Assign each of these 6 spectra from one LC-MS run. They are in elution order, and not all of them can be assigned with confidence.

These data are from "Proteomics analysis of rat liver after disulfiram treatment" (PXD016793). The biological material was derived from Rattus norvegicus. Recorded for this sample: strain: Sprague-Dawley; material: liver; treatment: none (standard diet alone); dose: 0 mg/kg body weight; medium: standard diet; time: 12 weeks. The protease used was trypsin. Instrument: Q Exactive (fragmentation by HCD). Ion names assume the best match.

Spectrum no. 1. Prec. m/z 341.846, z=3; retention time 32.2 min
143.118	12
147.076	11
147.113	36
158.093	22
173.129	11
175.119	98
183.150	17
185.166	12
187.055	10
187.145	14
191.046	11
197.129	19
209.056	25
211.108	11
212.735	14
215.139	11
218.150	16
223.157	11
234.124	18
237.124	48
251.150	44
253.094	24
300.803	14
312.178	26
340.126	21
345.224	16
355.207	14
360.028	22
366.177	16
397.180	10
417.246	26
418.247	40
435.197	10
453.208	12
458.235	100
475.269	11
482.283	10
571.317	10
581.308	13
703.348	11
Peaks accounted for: 458.24 y4; 175.12 y1; 251.15 b2; 158.09 y1-NH3; 340.13 internal-HDS; 366.18 b3; 453.21 b4; 223.16 a2; 435.20 b4-H2O; 571.32 y5
Best match: LHDSLAT[-18.0106]ER [0.65]; else LHDSLATE[-18.0106]R [0.25]
The fragments leave the site open.
Protein: Signal peptidase complex subunit 2 (Spcs2, D3ZD11)

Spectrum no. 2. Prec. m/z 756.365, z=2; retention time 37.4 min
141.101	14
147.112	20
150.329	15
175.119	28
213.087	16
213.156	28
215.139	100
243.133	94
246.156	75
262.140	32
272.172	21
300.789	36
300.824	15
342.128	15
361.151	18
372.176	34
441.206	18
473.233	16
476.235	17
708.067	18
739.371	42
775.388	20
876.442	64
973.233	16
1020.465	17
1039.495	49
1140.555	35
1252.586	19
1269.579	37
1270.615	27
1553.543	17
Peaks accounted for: 215.14 a2; 243.13 b2; 876.44 y7; 1039.50 y8; 1269.58 y10; 1140.56 y9; 372.18 b3; 262.14 y2; 147.11 y1; 775.39 y6; 1252.59 y10-NH3; 476.24 y4; 473.23 b4
Best match: LEETYTNK[+57.0215]DVDK [0.70]; else something else [0.30]

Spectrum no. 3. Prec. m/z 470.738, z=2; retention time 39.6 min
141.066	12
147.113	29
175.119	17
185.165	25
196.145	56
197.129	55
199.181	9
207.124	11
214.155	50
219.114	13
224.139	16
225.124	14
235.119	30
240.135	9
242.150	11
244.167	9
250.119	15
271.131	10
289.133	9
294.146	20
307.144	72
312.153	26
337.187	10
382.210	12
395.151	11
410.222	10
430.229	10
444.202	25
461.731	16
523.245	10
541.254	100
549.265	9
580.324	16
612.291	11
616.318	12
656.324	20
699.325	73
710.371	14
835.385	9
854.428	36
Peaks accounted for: 541.25 y4; 699.33 y6; 307.14 y2; 214.16 a2; 235.12 internal-PH; 147.11 y1; 312.15 b3-NH3; 444.20 y3; 224.14 b2-H2O; 461.73 precursor-H2O^2+; 225.12 b2-NH3; 382.21 b4-H2O; 616.32 b6-H2O; 395.15 internal-PHC[+57.0215]; 612.29 y5; 242.15 b2; 207.12 internal-PH-CO; 523.25 y4-H2O; 271.13 y4^2+; 289.13 y2-H2O
Best match: QLSAPHC[+57.0215]K [0.99]
Elemental formula: C39H65N13O12S; Theoretical neutral mass: 939.4596 Da

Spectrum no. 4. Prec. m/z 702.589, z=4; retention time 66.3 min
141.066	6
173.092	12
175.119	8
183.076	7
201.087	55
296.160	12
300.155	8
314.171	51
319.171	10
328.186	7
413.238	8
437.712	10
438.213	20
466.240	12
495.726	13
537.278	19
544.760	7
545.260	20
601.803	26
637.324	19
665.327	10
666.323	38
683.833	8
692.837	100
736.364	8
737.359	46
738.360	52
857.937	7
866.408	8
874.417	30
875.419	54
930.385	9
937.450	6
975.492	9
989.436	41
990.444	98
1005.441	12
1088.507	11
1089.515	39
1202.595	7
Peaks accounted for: nothing assigned
Best match: unknown

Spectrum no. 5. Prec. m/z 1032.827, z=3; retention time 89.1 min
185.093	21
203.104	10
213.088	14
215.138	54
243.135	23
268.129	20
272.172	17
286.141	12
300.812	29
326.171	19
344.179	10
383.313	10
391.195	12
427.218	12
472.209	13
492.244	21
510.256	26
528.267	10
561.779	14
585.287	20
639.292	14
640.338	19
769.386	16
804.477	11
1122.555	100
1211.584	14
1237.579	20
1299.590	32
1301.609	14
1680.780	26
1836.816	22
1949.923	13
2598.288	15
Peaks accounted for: 1122.56 y10; 215.14 a2; 1680.78 y15; 243.14 b2; 185.09 internal-DP-CO; 1237.58 y11; 585.29 internal-PGSTEI; 640.34 y6; 326.17 b3-H2O; 769.39 y7; 213.09 internal-DP; 561.78 y10^2+; 1949.92 y18; 427.22 b4-H2O; 528.27 b5-H2O; 344.18 b3; 203.10 internal-TT
Best match: EITTTEPGSTEIGVSDQLDPQQEGAHVEK selected as M+1 [0.90]
Elemental formula: C129H207N35O53; Theoretical neutral mass: 3094.4578 Da; Protein: Golgi brefeldin A resistant guanine nucleotide exchange factor 1 (Gbf1, F1M8X9)

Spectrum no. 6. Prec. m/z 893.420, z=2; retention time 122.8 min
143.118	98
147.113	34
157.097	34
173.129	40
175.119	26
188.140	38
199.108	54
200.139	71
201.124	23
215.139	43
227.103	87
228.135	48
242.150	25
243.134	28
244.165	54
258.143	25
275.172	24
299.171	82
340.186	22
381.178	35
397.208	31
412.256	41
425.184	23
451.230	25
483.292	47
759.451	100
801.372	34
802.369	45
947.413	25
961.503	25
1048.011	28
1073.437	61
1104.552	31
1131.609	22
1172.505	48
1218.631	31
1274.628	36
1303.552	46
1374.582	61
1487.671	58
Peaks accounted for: 143.12 a1; 299.17 b2; 1374.58 y11; 1073.44 y8; 1487.67 y12; 1172.51 y9; 483.29 b4; 1303.55 y10; 412.26 b3; 175.12 y1; 451.23 y3
Best match: [+57.0215]-LQLAMVC[+57.0215]YSPDFER [0.75]; else something else [0.25]